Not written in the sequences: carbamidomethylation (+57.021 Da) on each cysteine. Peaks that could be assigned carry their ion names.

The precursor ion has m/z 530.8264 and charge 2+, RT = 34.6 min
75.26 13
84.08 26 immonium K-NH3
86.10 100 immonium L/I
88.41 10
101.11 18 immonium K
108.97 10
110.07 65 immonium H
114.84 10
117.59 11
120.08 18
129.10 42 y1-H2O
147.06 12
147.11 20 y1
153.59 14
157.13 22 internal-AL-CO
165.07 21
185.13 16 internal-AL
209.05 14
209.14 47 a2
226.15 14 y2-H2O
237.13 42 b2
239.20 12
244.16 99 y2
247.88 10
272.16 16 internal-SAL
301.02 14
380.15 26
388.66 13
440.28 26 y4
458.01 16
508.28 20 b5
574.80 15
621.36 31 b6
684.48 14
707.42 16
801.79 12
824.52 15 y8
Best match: HVSALIPVPK
Confidence: almost certain, 99%
Modifications: none
Molecular formula: C50H85N13O12
Calculated monoisotopic mass: 1059.6441 Da
Intensity explained: 69%
Bonds covered: 5 of 9
Protein match: Putative Histidine kinase family (NITMOv2_2701, A0A0K2GER9)
Residues: 178-187
Species: Nitrospira moscoviensis

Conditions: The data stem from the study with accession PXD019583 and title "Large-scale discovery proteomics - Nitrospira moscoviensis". The sample originates from Nitrospira moscoviensis. Proteins were digested with trypsin. Source instrument: Q Exactive.